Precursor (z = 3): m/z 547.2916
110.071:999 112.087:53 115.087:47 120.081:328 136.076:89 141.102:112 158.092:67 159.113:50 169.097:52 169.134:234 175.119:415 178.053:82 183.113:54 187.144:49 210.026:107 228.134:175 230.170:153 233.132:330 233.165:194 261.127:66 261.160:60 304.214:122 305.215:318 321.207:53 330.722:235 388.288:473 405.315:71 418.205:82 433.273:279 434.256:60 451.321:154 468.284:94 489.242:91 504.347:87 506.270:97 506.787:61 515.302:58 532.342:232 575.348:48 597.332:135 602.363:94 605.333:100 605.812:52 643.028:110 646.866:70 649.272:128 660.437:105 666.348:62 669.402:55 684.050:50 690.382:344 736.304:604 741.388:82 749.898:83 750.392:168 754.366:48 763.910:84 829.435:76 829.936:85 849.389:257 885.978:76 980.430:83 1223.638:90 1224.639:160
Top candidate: INK(tmtpro)MLSC(cam)AGADR (0.99)
Modified residues: a TMTpro tag on K3 and carbamidomethylation on C7
Elemental formula: C61[13C]7H119N19[15N]2O21S2
Calculated monoisotopic mass: 1638.8506 Da
Matched intensity: 27%
Bond coverage: 8 of 11
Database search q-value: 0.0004
Residues the ladder does not order: I1-N2, G9-D11
Annotated peaks: Imm-R-NH3 at 112.087, y1-NH3 at 158.092, y1 at 175.119, b2 at 228.134, cleaved tag at 305.215, b3++ at 330.722, y4 at 418.205, y5 at 489.242, y6 at 649.272, b3 at 660.437, y7 at 736.304, y8 at 849.389, y9 at 980.430

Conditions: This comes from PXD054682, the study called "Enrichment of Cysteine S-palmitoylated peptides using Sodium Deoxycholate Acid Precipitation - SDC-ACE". Organisms in this study: Acyrthosiphon pisum and Mus musculus. Conditions of this sample: material: tissue membrane protein fraction (pooled TMT mix of six tissues); tmt channels: kidney, heart, brain, liver, brown adipose tissue, white adipose tissue (2 replicates each), tissue mixture; extract: SDC-ACE enriched de-palmitoylated peptides; method: TMTpro labelling, high pH RP fractionation, Orbitrap Exploris 480, HCD; fraction: high pH fraction 05. Proteins were digested with trypsin. Ion dissociation was performed by HCD.